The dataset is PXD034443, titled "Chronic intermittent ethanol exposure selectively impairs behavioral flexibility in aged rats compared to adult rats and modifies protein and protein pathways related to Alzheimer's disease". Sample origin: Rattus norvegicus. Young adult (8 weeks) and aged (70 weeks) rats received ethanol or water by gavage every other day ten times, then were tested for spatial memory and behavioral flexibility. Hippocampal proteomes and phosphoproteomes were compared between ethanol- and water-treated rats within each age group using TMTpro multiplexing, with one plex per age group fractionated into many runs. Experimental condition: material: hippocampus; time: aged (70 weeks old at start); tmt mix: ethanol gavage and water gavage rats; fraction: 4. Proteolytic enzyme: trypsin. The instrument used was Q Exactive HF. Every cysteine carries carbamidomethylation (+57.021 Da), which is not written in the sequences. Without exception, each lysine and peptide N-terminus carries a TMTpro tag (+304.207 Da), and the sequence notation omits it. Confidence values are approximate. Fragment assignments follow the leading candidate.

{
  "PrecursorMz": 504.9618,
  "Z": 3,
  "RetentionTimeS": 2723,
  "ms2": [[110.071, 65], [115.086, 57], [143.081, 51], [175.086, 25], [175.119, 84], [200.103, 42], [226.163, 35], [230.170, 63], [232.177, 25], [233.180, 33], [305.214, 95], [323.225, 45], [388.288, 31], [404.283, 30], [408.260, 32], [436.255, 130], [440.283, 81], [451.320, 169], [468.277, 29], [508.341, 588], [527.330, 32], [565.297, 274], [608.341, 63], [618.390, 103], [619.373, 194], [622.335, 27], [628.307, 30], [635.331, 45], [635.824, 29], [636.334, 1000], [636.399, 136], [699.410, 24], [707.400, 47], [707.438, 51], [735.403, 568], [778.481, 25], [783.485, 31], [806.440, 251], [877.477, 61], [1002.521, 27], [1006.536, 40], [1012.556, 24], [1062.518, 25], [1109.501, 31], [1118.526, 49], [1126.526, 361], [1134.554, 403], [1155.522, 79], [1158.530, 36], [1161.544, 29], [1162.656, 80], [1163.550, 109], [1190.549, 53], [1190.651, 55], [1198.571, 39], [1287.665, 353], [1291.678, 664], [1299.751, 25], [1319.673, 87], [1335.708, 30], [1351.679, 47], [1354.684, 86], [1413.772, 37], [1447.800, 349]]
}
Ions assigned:
m/z 115.09: internal AA-CO
m/z 143.08: internal AA
m/z 200.10: internal AQ
m/z 226.16: y1^2+
m/z 305.21: cleaved tag
m/z 408.26: a1
m/z 436.26: b1
m/z 451.32: y1
m/z 508.34: y2
m/z 565.30: b2
m/z 608.34: a3
m/z 618.39: y3-H2O
m/z 619.37: y3-NH3
m/z 636.33: b3
m/z 636.40: y3
m/z 707.44: y4
m/z 735.40: b4
m/z 778.48: y5
m/z 806.44: b5
m/z 877.48: b6
Leading candidate: MEAVAAQGK
Confidence in the match: 99%
PTMs: only the fixed ones; Calculated mass: 1511.8627 Da; Error: +0.6 ppm; Share of listed intensity explained: 50%; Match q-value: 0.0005; Precursor neutral mass: 1511.864 Da; Termini: one end was not made by the enzyme